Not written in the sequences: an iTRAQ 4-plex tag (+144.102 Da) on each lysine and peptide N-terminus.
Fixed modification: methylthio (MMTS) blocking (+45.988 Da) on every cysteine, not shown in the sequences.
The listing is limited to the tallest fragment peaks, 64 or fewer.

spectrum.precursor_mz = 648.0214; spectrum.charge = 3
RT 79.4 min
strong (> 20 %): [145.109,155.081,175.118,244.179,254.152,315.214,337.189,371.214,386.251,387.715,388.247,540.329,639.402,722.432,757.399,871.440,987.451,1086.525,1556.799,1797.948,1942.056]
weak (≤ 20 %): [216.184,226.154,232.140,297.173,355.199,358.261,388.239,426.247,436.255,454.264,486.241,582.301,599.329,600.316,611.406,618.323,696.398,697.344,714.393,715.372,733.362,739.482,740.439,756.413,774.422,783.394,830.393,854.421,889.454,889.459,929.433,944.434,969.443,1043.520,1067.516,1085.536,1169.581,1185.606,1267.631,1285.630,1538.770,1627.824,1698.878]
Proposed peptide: VAAPGVTVVDDGTLDGRR
Match probability: 99%
Competing matches: none found
Modified residues: only the fixed ones; Molecular formula: C79[13C]3H140N25[15N]O28; Calculated monoisotopic mass: 1941.0401 Da; Intensity explained: 67%; Backbone bonds with an ion: 10 of 17; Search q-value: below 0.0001; Observed mass: 1941.042 Da; Order taken from the database: P4-G5, V8-D10, G12-D15, G16-R17
Peak assignments:
| m/z | ion |
|---|---|
| 145.109 | intact tag |
| 155.081 | PG internal |
| 175.118 | y1 |
| 216.184 | a1 |
| 244.179 | b1 |
| 254.152 | PGV internal |
| 315.214 | b2 |
| 355.199 | PGVT internal |
| 358.261 | a3 |
| 371.214 | y3-NH3 |
| 386.251 | b3 |
| 387.715 | y7++ |
| 388.239 | y3 |
| 454.264 | PGVTV internal |
| 486.241 | y4-NH3 |
| 540.329 | b5 |
| 599.329 | y5-NH3 |
| 639.402 | b6 |
| 722.432 | b7-H2O |
| 740.439 | b7 |
| 756.413 | y7-H2O |
| 757.399 | y7-NH3 |
| 774.422 | y7 |
| 871.440 | y8-H2O |
| 889.454 | y8 |
| 987.451 | y9-NH3 |
| 1085.536 | y10-H2O |
| 1086.525 | y10-NH3 |
| 1185.606 | y11-NH3 |
| 1285.630 | y12-H2O |
| 1538.770 | y15-H2O |
| 1556.799 | y15 |
| 1627.824 | y16 |
| 1698.878 | y17 |
| 1942.056 | parent |

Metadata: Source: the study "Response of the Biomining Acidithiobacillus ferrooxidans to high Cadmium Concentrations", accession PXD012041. The sample comes from Acidithiobacillus ferrooxidans ATCC 53993. Sample details: strain: ATCC 53993; material: cells; itraq mix: control (114), adapted to 100 mM CdSO4 (115), 60 min shock in 75 mM CdSO4 (116). Protease used: trypsin. The mass spectrometer used for acquisition was TripleTOF 5600.